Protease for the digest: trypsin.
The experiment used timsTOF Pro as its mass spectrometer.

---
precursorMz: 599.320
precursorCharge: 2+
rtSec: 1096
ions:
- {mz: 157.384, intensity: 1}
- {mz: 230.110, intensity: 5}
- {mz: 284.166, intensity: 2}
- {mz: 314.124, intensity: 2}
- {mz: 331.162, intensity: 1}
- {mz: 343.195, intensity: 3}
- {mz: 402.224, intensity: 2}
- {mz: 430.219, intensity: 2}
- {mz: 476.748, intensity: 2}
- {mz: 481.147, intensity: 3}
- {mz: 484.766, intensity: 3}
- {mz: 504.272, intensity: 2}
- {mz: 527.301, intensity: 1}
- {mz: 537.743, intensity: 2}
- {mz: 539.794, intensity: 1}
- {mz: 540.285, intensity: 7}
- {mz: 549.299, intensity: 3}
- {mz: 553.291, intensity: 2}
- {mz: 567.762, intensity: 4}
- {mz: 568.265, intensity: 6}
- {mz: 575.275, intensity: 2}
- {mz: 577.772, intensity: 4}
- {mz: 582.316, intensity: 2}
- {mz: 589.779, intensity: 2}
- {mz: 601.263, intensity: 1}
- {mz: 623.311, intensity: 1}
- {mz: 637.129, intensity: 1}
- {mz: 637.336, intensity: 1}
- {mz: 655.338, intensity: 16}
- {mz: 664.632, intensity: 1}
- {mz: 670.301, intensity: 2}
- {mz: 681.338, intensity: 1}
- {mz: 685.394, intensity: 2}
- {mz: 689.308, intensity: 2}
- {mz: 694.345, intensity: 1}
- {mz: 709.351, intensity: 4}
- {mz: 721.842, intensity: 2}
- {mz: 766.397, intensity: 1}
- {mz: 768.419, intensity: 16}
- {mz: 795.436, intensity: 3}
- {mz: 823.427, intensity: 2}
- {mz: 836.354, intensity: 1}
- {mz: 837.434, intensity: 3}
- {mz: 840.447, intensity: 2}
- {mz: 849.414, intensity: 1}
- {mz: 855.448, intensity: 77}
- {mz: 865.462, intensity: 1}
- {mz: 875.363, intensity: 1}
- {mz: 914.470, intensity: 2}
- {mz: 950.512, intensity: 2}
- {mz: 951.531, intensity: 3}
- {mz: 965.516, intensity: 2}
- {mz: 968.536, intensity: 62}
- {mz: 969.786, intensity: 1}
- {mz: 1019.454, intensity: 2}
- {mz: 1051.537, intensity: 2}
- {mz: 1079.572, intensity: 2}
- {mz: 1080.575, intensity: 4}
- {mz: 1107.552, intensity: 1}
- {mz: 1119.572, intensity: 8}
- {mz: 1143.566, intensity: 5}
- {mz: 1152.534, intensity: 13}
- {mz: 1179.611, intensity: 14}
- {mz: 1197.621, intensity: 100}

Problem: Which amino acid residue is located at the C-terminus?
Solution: It is lysine (K).

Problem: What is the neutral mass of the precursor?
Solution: Result 1196.625 Da; calc: (m/z − 1.00728) × 2.

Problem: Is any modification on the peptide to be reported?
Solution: Modifications to report: none.

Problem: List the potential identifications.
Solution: TQISLEELHK [99%]

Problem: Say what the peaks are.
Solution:
230.110	b2
284.166	y2
343.195	b3
430.219	b4
484.766	y8++
539.794	y9-H2O++
540.285	y9-NH3++
637.336	y5-H2O
655.338	y5
768.419	y6
837.434	y7-H2O
855.448	y7
914.470	b8
950.512	y8-H2O
968.536	y8
1051.537	b9
1079.572	y9-NH3